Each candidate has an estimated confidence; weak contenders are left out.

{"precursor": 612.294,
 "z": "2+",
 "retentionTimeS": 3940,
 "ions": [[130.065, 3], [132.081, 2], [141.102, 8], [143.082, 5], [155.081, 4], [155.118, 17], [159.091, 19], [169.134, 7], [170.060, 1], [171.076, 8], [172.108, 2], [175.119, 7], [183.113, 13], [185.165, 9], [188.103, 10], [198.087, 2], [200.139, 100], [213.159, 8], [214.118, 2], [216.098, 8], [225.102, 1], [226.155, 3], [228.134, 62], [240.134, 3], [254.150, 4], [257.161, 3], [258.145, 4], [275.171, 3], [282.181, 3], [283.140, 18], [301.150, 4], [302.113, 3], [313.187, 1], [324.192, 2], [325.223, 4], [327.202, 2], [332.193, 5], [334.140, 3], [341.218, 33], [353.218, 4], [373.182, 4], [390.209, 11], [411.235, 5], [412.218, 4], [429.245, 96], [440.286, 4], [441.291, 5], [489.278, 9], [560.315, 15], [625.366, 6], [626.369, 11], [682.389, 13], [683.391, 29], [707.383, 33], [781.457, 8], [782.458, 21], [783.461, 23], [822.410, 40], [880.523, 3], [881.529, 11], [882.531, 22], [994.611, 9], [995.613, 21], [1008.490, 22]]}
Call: NTWDFAVSQR
Estimated probability: 99%
Next best: none
PTMs: none
Formula: C54H78N16O17
Backbone bonds with an ion: 7 of 9
Protein: Outer envelope pore protein 24, chloroplastic (KK1_004884, A0A151TZ14)
Organism: Cajanus cajan
Precursor neutral mass: 1222.573 Da
Fragment assignments:
y1 175.119
y3 390.209
y4 489.278
y5 560.315
y6 707.383
y7 822.410
y8 1008.490
b2 216.098
y3-NH3 373.182
b2-H2O 198.087
a2 188.103
internal AVS-H2O 240.134
internal AVS 258.145
internal DFA 334.140
imm W 159.091
Apparently also in the isolation window: NIIVVGPVPGQK [z=2] - b2 228.134, y2 275.171, y3 332.193, b3 341.218, y4 429.245, b4 440.286, y6 625.366, y7 682.389, y8 781.457, y9 880.523

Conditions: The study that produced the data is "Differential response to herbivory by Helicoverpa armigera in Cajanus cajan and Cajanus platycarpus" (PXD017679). The specimen is from Cajanus cajan. Sample details: material: leaf. Proteolysis was carried out with trypsin. Spectrometer: Q Exactive HF.